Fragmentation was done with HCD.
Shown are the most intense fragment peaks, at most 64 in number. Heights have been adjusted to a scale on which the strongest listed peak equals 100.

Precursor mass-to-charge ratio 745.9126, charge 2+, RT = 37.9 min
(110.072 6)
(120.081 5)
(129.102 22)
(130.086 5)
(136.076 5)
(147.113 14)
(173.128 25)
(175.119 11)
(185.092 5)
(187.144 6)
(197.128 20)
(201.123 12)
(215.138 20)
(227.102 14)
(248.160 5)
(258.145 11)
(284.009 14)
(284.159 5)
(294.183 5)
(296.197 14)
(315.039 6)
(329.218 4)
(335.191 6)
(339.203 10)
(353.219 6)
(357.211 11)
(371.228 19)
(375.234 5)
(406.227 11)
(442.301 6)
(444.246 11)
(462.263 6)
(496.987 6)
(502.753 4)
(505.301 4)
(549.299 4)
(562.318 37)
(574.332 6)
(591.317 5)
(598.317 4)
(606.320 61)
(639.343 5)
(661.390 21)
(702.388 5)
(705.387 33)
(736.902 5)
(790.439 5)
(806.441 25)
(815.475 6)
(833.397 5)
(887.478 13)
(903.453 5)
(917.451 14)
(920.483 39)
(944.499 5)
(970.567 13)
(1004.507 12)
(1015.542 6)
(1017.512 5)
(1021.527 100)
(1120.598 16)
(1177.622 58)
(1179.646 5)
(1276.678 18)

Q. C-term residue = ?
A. R (arginine).

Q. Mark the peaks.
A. 173.128 internal TV-CO | 175.119 y1 | 187.144 a2 | 197.128 b2-H2O | 201.123 internal TV | 215.138 b2 | 258.145 internal TVG | 296.197 b3-H2O | 353.219 b4-H2O | 357.211 internal TVGV | 371.228 b4 | 375.234 y3 | 462.263 y4 | 502.753 y10-NH3^2+ | 549.299 y5 | 606.320 y6 | 705.387 y7 | 736.902 parent-H2O^2+ | 806.441 y8 | 903.453 y9-NH3 | 920.483 y9 | 1004.507 y10-NH3 | 1021.527 y10 | 1120.598 y11 | 1177.622 y12 | 1276.678 y13

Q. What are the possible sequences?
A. LTVGVTNTVGSSISR
Conf.: 99%

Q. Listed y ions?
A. y1, y3, y4, y5, y6, y7, y8, y9, y10, y11, y12 and y13.

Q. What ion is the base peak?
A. Peak m/z 1021.527 -> y10: the last 10 residues (TNTVGSSISR), charge 1+.

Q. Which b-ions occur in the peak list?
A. b2 and b4.